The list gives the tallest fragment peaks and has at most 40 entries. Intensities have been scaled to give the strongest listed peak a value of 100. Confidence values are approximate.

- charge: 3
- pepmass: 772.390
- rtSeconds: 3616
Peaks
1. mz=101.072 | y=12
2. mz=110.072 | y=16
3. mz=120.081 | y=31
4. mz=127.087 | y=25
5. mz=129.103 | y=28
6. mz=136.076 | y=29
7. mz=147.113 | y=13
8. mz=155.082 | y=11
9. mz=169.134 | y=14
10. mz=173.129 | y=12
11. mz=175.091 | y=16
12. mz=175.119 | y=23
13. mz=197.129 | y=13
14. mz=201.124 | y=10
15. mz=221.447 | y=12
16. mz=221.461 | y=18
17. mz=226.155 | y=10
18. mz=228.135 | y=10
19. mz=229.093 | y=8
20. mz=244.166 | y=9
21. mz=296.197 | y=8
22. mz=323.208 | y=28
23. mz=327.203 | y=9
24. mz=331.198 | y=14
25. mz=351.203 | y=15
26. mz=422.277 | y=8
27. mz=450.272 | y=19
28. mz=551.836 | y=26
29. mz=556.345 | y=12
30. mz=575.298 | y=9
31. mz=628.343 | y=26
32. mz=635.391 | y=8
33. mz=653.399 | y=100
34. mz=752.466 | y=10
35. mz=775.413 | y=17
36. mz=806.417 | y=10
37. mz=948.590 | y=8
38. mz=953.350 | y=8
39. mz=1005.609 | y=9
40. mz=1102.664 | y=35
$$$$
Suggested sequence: AMNNFYDNIEPGPVVPPKPSK isolated at M+1
Confidence: very likely, 90%
Mods: none | Molecular formula: C105H160N26O31S | Monoisotopic mass: 2313.1464 Da | Cleavages seen: 8 of 20 | Neutral mass: 2314.148 Da (M+1 peak)
Identified fragments:
F immonium	120.081
int PG-CO	127.087
y1-H2O+	129.103
Y immonium	136.076
y1+	147.113
int PG	155.082
int PV-CO	169.134
a2+	175.091
int PV	197.129
int PK	226.155
int NI	228.135
int NN	229.093
int PVV	296.197
int PPK	323.208
y6++	327.203
y3+	331.198
int PGPV	351.203
int VPPK	422.277
int PGPVV	450.272
y11++	551.836
y5+	556.345
y6-H2O+	635.391
y6+	653.399
y7+	752.466
y9+	948.590
b8-NH3+	953.350
y10+	1005.609
y11+	1102.664

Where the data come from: Origin (species): Homo sapiens. Experimental condition: material: kidney tissue; method: LC-MS/MS, Q Exactive HF. Digestion of the proteins employed trypsin. MS/MS fragmentation: HCD.